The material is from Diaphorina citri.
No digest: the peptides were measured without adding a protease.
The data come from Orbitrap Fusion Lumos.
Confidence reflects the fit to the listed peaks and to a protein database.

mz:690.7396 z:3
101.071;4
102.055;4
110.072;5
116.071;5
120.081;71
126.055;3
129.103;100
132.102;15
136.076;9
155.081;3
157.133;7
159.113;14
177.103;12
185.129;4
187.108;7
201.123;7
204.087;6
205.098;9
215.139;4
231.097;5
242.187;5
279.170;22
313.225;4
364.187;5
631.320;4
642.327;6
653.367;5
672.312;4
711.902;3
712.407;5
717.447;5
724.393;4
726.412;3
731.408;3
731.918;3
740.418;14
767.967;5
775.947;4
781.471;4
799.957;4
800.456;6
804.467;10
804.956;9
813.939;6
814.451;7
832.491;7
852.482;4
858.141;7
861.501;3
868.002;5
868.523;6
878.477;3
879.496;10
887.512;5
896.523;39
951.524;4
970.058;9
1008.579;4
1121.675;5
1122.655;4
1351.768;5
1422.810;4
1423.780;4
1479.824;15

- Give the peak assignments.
  * 132.102 = y1 +L
* 279.170 = y2 +F
* 879.496 = y17++
* 185.129 = b2 +AL
* 313.225 = b3 +K
* 724.393 = b8
* 717.447 = b14++
* 767.967 = b15++ +T
* 832.491 = b16++ +E
* 868.002 = b17++ +A
* 896.523 = b18++ +G
* 970.058 = b19++ +F
* 887.512 = b18-H2O++
* 157.133 = a2
* 101.071 = Imm-Q
* 102.055 = Imm-E
* 120.081 = Imm-F

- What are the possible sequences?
  ALKPGGAEKIKQVLTEAGFL, 99%